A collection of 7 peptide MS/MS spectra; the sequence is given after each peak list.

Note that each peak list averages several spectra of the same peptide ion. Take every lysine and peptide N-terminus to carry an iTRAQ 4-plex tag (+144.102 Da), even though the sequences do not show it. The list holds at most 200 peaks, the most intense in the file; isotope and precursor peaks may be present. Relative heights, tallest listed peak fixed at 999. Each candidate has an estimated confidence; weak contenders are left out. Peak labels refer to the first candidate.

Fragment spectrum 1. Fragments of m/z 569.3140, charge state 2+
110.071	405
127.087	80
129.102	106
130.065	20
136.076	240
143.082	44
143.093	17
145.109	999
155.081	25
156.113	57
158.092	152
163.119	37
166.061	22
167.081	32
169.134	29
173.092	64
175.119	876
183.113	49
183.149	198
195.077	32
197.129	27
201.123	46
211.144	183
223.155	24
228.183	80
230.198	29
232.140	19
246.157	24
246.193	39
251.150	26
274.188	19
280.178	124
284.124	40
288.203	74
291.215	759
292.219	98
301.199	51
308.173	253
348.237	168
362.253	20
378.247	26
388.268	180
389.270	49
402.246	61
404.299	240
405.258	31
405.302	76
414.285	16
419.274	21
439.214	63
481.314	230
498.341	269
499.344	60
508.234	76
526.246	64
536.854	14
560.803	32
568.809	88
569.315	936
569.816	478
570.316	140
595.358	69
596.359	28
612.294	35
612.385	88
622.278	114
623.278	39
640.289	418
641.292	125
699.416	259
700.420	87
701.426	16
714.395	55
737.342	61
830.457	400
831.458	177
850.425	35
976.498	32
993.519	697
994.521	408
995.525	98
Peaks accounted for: 175.12 -> y1 +R | 288.20 -> y2 +L | 498.34 -> y4 +PL | 612.39 -> y5 +N | 699.42 -> y6 +S | 830.46 -> y7 +M | 308.17 -> b1 +Y | 439.21 -> b2 +M | 526.25 -> b3 +S | 640.29 -> b4 +N | 737.34 -> b5 +P | 850.43 -> b6 +L | 158.09 -> y1-NH3 | 481.31 -> y4-NH3 | 595.36 -> y5-NH3 | 508.23 -> b3-H2O | 622.28 -> b4-H2O | 280.18 -> a1 | 612.29 -> a4 | 560.80 -> p-NH3^2 | 569.32 -> p^2 | 183.15 -> internal-PL-CO | 211.14 -> internal-PL | 136.08 -> immonium Y | 145.11 -> intact tag | 499.34 -> y4 iso1 | 569.82 -> p^2 iso1 | 570.32 -> p^2 iso2 | 596.36 -> y5-NH3 iso1 | 623.28 -> b4-H2O iso1 | 641.29 -> b4 iso1 | 700.42 -> y6 iso1 | 701.43 -> y6 iso2 | 831.46 -> y7 iso1
Matches:
#1 YMSNPLLR (prob. 0.99)

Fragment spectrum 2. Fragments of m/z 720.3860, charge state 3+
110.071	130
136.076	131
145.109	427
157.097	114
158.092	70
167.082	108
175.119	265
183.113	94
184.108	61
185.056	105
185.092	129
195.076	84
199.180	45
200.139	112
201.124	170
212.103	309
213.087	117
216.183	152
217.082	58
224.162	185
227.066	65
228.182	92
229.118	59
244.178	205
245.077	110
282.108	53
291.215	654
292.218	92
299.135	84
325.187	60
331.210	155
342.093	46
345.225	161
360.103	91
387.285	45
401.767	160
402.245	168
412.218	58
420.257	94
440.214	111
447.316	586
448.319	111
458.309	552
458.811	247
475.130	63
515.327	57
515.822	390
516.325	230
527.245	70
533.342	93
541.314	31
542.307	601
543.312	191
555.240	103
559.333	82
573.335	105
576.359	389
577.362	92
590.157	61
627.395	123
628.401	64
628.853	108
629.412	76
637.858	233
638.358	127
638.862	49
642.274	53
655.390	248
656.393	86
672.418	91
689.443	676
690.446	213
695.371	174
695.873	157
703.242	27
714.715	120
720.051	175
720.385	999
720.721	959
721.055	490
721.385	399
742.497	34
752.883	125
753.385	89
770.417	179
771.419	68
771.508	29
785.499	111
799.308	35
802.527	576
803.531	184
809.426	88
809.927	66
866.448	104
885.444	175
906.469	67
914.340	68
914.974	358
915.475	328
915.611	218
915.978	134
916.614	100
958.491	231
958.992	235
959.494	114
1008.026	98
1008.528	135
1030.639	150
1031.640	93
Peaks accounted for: 175.12 -> y1 +R | 447.32 -> y2 +K | 224.16 -> y2^2 | 576.36 -> y3 +E | 689.44 -> y4 +I | 345.23 -> y4^2 | 802.53 -> y5 +I | 401.77 -> y5^2 | 915.61 -> y6 +I | 458.31 -> y6^2 | 1030.64 -> y7 +D | 515.82 -> y7^2 | 573.34 -> y8^2 +D | 637.86 -> y9^2 +E | 695.37 -> y10^2 +D | 752.88 -> y11^2 +D | 809.43 -> y12^2 +I | 866.45 -> y13^2 +N | 914.97 -> y14^2 +P | 958.49 -> y15^2 +S | 244.18 -> b1 +V | 331.21 -> b2 +S | 542.31 -> b4 +PN | 655.39 -> b5 +I | 770.42 -> b6 +D | 885.44 -> b7 +D | 158.09 -> y1-NH3 | 559.33 -> y3-NH3 | 672.42 -> y4-NH3 | 785.50 -> y5-NH3 | 628.85 -> y9-H2O^2 | 906.47 -> y14-NH3^2 | 216.18 -> a1 | 627.40 -> a5 | 714.72 -> p-NH3^3 | 720.39 -> p^3 | 157.10 -> internal-SP-CO | 167.08 -> internal-SP-H2O | 184.11 -> internal-PN-CO | 185.09 -> internal-SP | 201.12 -> internal-ID-CO | 212.10 -> internal-PN | 217.08 -> internal-DE-CO | 227.07 -> internal-DE-H2O | 229.12 -> internal-ID | 245.08 -> internal-DE | 299.14 -> internal-SPN | 325.19 -> internal-PNI | 342.09 -> internal-DDE-H2O | 360.10 -> internal-DDE | 402.25 -> internal-EK | 412.22 -> internal-SPNI | 440.21 -> internal-PNID | 475.13 -> internal-DDED | 515.33 -> internal-IEK | 555.24 -> internal-PNIDD | 145.11 -> intact tag | 448.32 -> y2 iso1 | 458.81 -> y6^2 iso1 | 516.33 -> y7^2 iso1 | 543.31 -> b4 iso1 | 577.36 -> y3 iso1 | 628.40 -> a5 iso1 | 638.36 -> y9^2 iso1 | 638.86 -> y9^2 iso2 | 656.39 -> b5 iso1 | 690.45 -> y4 iso1 | 695.87 -> y10^2 iso1 | 720.72 -> p^3 iso1 | 721.06 -> p^3 iso2 | 721.39 -> p^3 iso3 | 753.39 -> y11^2 iso1 | 771.42 -> b6 iso1 | 803.53 -> y5 iso1 | 809.93 -> y12^2 iso1 | 915.48 -> y14^2 iso1 | 915.98 -> y14^2 iso2 | 916.61 -> y6 iso1 | 958.99 -> y15^2 iso1 | 959.49 -> y15^2 iso2 | 1031.64 -> y7 iso1
Matches:
#1 VSPNIDDEDDIIIEKR (prob. 0.99)

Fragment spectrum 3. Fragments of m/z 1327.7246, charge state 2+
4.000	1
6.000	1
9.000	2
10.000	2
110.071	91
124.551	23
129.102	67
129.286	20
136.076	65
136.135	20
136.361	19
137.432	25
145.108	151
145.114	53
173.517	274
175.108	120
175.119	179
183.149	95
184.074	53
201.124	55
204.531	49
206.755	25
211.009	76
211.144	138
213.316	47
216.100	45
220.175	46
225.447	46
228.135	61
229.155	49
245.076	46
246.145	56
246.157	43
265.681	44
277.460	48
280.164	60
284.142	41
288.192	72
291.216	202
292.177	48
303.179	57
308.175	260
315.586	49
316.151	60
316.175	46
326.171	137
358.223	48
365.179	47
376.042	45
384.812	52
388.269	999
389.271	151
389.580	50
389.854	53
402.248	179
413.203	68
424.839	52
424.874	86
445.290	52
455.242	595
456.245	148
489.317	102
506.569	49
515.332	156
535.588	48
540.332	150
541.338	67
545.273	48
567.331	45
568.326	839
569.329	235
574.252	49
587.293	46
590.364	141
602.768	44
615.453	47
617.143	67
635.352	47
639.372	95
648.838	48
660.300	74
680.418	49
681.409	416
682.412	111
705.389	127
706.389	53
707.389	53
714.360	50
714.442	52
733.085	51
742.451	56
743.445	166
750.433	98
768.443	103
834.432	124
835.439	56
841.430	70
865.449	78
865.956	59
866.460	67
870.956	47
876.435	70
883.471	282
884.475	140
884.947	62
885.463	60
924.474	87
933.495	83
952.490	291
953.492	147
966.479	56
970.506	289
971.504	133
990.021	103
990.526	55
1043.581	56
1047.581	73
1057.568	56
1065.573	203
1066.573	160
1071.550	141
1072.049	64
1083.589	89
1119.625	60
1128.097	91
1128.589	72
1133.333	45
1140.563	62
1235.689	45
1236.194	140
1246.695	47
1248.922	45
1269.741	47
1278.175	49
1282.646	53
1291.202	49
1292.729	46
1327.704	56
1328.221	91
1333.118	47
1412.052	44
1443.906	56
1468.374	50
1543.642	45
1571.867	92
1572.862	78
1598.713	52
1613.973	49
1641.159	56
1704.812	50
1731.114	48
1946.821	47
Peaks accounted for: 291.22 -> y1 +K | 388.27 -> y2 +P | 489.32 -> y3 +T | 590.36 -> y4 +T | 705.39 -> y5 +D | 834.43 -> y6 +E | 933.50 -> y7 +V | 1246.70 -> y10 +SLL | 1571.87 -> y13 +PLD | 308.18 -> b1 +Y | 455.24 -> b2 +F | 568.33 -> b3 +I | 681.41 -> b4 +L | 768.44 -> b5 +S | 883.47 -> b6 +D | 970.51 -> b7 +S | 1083.59 -> b8 +L | 750.43 -> b5-H2O | 952.49 -> b7-H2O | 1065.57 -> b8-H2O | 540.33 -> a3 | 183.15 -> internal-LP-CO | 201.12 -> internal-LS | 211.14 -> internal-LP | 245.08 -> internal-ED | 316.15 -> internal-LSD | 326.17 -> internal-PLD | 413.20 -> internal-DSLP | 639.37 -> internal-PLDSLL | 136.08 -> immonium Y | 145.11 -> intact tag | 389.27 -> y2 iso1 | 456.25 -> b2 iso1 | 541.34 -> a3 iso1 | 569.33 -> b3 iso1 | 682.41 -> b4 iso1 | 706.39 -> y5 iso1 | 835.44 -> y6 iso1 | 884.48 -> b6 iso1 | 953.49 -> b7-H2O iso1 | 971.50 -> b7 iso1 | 1066.57 -> b8-H2O iso1 | 1572.86 -> y13 iso1
Matches:
#1 YFILSDSLPLDSLLVEDTTPK (prob. 0.99)

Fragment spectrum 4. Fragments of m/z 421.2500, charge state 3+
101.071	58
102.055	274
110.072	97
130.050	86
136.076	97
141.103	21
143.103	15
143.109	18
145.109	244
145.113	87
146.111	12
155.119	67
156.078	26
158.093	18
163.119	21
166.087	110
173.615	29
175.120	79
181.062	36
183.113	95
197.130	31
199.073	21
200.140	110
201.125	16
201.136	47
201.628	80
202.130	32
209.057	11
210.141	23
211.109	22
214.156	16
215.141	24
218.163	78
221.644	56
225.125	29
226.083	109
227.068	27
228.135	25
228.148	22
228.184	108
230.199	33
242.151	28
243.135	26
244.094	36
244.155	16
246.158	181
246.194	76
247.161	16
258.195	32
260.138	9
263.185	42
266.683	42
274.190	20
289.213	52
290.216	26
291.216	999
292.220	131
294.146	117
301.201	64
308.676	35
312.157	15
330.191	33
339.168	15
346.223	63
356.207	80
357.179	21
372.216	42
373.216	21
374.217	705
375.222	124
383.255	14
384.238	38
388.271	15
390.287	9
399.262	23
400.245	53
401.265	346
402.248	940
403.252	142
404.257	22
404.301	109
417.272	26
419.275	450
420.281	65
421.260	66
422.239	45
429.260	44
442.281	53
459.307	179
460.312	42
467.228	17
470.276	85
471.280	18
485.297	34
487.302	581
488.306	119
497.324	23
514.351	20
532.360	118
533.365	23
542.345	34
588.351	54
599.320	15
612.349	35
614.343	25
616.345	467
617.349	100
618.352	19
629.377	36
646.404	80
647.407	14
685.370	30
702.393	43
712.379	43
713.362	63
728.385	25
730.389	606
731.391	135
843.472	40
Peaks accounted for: 291.22 -> y1 +K | 419.28 -> y2 +Q | 210.14 -> y2^2 | 532.36 -> y3 +I | 266.68 -> y3^2 | 646.40 -> y4 +N | 246.16 -> b1 +T | 374.22 -> b2 +Q | 487.30 -> b3 +L | 616.35 -> b4 +E | 730.39 -> b5 +N | 843.47 -> b6 +I | 274.19 -> y1-NH3 | 401.27 -> y2-H2O | 402.25 -> y2-NH3 | 201.63 -> y2-NH3^2 | 514.35 -> y3-H2O | 629.38 -> y4-NH3 | 356.21 -> b2-H2O | 470.28 -> b3-NH3 | 599.32 -> b4-NH3 | 712.38 -> b5-H2O | 713.36 -> b5-NH3 | 218.16 -> a1 | 346.22 -> a2 | 459.31 -> a3 | 588.35 -> a4 | 702.39 -> a5 | 200.14 -> internal-NI-CO | 214.16 -> internal-QL-CO | 215.14 -> internal-LE-CO | 225.13 -> internal-LE-H2O | 226.08 -> internal-EN-H2O | 228.14 -> internal-NI | 242.15 -> internal-QL | 243.14 -> internal-LE | 244.09 -> internal-EN | 339.17 -> internal-LEN-H2O | 357.18 -> internal-LEN | 101.07 -> immonium Q | 102.06 -> immonium E | 145.11 -> intact tag | 146.11 -> intact tag iso1 | 202.13 -> y2-NH3^2 iso1 | 247.16 -> b1 iso1 | 292.22 -> y1 iso1 | 375.22 -> b2 iso1 | 403.25 -> y2-NH3 iso1 | 404.26 -> y2-NH3 iso2 | 420.28 -> y2 iso1 | 460.31 -> a3 iso1 | 471.28 -> b3-NH3 iso1 | 488.31 -> b3 iso1 | 533.37 -> y3 iso1 | 617.35 -> b4 iso1 | 618.35 -> b4 iso2 | 647.41 -> y4 iso1 | 731.39 -> b5 iso1
Matches:
#1 TQLENIQK (prob. 0.99)

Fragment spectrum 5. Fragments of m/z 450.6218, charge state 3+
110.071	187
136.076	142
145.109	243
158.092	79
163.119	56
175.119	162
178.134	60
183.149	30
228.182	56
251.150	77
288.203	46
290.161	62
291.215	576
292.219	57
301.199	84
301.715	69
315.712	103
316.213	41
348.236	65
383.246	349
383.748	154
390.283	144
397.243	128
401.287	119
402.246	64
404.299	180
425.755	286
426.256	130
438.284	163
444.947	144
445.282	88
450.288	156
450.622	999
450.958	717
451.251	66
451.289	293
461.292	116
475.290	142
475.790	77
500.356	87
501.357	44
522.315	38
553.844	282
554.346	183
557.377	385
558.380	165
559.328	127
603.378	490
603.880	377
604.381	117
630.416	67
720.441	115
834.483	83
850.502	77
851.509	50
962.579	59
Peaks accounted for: 175.12 -> y1 +R | 288.20 -> y2 +L | 401.29 -> y3 +L | 500.36 -> y4 +V | 557.38 -> y5 +G | 720.44 -> y6 +Y | 834.48 -> y7 +N | 553.84 -> y8^2 +K | 630.42 -> b3 +VKN | 315.71 -> b3^2 | 397.24 -> b4^2 +Y | 850.50 -> b5 +G | 425.76 -> b5^2 | 475.29 -> b6^2 +V | 158.09 -> y1-NH3 | 444.95 -> p-NH3^3 | 450.62 -> p^3 | 136.08 -> immonium Y | 145.11 -> intact tag | 316.21 -> b3^2 iso1 | 426.26 -> b5^2 iso1 | 445.28 -> p-NH3^3 iso1 | 450.96 -> p^3 iso1 | 451.29 -> p^3 iso2 | 475.79 -> b6^2 iso1 | 501.36 -> y4 iso1 | 554.35 -> y8^2 iso1 | 558.38 -> y5 iso1 | 851.51 -> b5 iso1
Matches:
#1 VKNYGVLLR (prob. 0.99)

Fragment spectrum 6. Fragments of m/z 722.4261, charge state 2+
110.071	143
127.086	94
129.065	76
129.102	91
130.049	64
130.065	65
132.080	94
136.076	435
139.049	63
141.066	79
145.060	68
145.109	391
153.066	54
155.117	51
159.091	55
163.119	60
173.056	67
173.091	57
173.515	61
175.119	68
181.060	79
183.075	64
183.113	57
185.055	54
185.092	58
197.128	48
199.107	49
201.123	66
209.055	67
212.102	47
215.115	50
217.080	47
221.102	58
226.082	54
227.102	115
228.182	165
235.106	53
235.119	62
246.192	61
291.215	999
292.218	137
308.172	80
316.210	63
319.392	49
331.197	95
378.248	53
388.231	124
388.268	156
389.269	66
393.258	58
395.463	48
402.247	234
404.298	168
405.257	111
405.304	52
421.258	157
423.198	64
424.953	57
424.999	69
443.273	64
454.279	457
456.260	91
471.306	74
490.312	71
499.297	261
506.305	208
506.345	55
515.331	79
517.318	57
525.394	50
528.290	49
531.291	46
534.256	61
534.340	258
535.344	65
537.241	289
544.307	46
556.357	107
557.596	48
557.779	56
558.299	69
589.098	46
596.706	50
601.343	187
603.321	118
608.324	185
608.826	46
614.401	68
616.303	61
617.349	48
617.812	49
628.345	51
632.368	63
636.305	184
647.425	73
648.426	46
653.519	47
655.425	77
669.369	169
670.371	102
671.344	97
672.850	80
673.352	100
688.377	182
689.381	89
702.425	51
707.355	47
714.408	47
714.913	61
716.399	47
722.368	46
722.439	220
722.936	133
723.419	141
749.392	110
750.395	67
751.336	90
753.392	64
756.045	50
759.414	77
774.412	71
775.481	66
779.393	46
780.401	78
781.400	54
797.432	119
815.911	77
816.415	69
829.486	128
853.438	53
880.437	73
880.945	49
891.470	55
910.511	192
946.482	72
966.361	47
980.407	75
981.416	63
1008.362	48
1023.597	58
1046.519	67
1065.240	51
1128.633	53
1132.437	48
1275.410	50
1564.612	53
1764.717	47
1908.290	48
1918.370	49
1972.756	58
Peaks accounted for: 291.22 -> y1 +K | 405.26 -> y2 +N | 506.31 -> y3 +T | 669.37 -> y4 +Y | 797.43 -> y5 +Q | 910.51 -> y6 +L | 1023.60 -> y7 +I | 308.17 -> b1 +Y | 421.26 -> b2 +I | 534.34 -> b3 +I | 647.43 -> b4 +L | 775.48 -> b5 +Q | 388.23 -> y2-NH3 | 780.40 -> y5-NH3 | 393.26 -> a2 | 506.35 -> a3 | 136.08 -> immonium Y | 145.11 -> intact tag | 292.22 -> y1 iso1 | 535.34 -> b3 iso1 | 648.43 -> b4 iso1 | 670.37 -> y4 iso1 | 781.40 -> y5-NH3 iso1
Matches:
#1 YIILQYTNK (prob. 0.99)

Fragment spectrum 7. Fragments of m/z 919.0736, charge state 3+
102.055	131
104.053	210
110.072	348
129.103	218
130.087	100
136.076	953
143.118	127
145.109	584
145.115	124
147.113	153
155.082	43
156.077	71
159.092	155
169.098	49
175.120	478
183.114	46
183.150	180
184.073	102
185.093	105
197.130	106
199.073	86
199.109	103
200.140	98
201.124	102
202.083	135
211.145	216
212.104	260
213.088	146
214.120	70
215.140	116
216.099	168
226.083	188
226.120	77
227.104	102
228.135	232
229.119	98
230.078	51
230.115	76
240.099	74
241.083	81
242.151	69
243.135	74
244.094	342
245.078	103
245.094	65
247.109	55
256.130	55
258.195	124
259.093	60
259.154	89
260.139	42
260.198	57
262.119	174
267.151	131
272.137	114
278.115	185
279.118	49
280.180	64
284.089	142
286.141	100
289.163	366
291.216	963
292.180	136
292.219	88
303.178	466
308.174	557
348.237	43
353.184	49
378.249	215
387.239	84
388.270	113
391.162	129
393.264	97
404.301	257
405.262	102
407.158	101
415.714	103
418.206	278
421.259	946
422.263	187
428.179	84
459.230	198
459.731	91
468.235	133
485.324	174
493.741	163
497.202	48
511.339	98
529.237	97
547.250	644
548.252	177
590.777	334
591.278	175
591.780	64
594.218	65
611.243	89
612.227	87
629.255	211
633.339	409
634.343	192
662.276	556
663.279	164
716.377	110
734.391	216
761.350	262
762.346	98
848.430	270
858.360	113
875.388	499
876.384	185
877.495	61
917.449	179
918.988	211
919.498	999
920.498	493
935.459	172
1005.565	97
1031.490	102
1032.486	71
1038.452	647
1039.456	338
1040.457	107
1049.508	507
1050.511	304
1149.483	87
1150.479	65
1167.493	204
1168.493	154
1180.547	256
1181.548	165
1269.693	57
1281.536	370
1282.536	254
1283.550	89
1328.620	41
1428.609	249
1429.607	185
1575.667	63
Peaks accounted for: 175.12 -> y1 +R | 289.16 -> y2 +N | 418.21 -> y3 +E | 547.25 -> y4 +E | 662.28 -> y5 +D | 761.35 -> y6 +V | 875.39 -> y7 +N | 1038.45 -> y8 +Y | 1167.49 -> y9 +E | 1281.54 -> y10 +N | 1428.61 -> y11 +F | 1575.67 -> y12 +F | 308.17 -> b1 +Y | 421.26 -> b2 +I | 633.34 -> b4 +PD | 734.39 -> b5 +T | 848.43 -> b6 +N | 935.46 -> b7 +S | 1049.51 -> b8 +N | 1180.55 -> b9 +M | 272.14 -> y2-NH3 | 529.24 -> y4-H2O | 858.36 -> y7-NH3 | 1149.48 -> y9-H2O | 716.38 -> b5-H2O | 917.45 -> b7-H2O | 1031.49 -> b8-H2O | 280.18 -> a1 | 393.26 -> a2 | 183.15 -> internal-IP-CO | 184.07 -> internal-NS-H2O | 185.09 -> internal-PD-CO | 202.08 -> internal-NS | 211.15 -> internal-IP | 213.09 -> internal-PD | 214.12 -> internal-NV | 216.10 -> internal-TN | 226.08 -> internal-NE-H2O | 241.08 -> internal-EE-H2O | 244.09 -> internal-NE | 245.08 -> internal-DE | 259.09 -> internal-EE | 262.12 -> internal-FN | 278.12 -> internal-YN | 279.12 -> internal-MF | 391.16 -> internal-FNE | 407.16 -> internal-NEY | 428.18 -> internal-PDTN | 629.26 -> internal-PDTNSN | 102.06 -> immonium E | 104.05 -> immonium M | 136.08 -> immonium Y | 145.11 -> intact tag | 245.09 -> internal-NE iso1 | 422.26 -> b2 iso1 | 548.25 -> y4 iso1 | 634.34 -> b4 iso1 | 663.28 -> y5 iso1 | 762.35 -> y6 iso1 | 876.38 -> y7 iso1 | 1032.49 -> b8-H2O iso1 | 1039.46 -> y8 iso1 | 1040.46 -> y8 iso2 | 1050.51 -> b8 iso1 | 1150.48 -> y9-H2O iso1 | 1168.49 -> y9 iso1 | 1181.55 -> b9 iso1 | 1282.54 -> y10 iso1 | 1283.55 -> y10 iso2 | 1429.61 -> y11 iso1
Matches:
#1 YIPDTNSNMFFNEYNVDEENR (prob. 0.99)

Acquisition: Species sampled: Plasmodium falciparum. The spectra were recorded with HCD fragmentation.